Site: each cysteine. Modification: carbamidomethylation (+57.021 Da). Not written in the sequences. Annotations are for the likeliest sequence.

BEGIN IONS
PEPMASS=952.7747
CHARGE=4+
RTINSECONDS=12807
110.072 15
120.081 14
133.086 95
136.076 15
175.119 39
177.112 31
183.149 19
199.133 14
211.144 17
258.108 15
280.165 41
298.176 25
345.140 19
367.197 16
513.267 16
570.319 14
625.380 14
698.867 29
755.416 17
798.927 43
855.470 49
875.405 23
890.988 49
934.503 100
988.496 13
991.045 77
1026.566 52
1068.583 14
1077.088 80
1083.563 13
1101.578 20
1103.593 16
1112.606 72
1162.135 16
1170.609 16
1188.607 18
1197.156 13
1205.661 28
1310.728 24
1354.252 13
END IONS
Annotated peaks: 175.12 -> y1 +R, 625.38 -> y5, 855.47 -> y7 +TE, 570.32 -> y9++ +QR, 698.87 -> y12++ +GAE, 755.42 -> y13++ +L, 798.93 -> y14++ +S, 890.99 -> y16++ +AL, 934.50 -> y17++ +S, 991.05 -> y18++ +L, 1026.57 -> y19++ +A, 1077.09 -> y20++ +T, 1112.61 -> y21++ +A, 1162.14 -> y22++ +V, 1205.66 -> y23++ +S, 1310.73 -> y25++ +PL, 1354.25 -> y26++ +S, 875.41 -> b9, 988.50 -> b10 +L, 1101.58 -> b11 +L, 1188.61 -> b12 +S, 1068.58 -> y20-NH3++, 1103.59 -> y21-H2O++, 258.11 -> b3-H2O, 345.14 -> b4-H2O, 1083.56 -> b11-H2O, 1170.61 -> b12-H2O, 183.15 -> PL-CO internal, 211.14 -> PL internal, 280.17 -> LSP-H2O internal, 298.18 -> LSP internal, 513.27 -> PTTNV internal, 110.07 -> imm(H)
Shortlist: {"SSTSPTTNVLLSPLSVATALSALSLGAEQRTESIIHR": "confident"}
Chemical formula: C163H279N47O57; Monoisotopic mass: 3807.0378 Da; Mass error: +8.4 ppm; Taxon: Homo sapiens; Precursor neutral mass: 3807.070 Da

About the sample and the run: The sample under study is from Homo sapiens. Sample details: material: breast tumour tissue (FFPE) spiked with super-SILAC mix. The digestion used trypsin. Fragmented using HCD.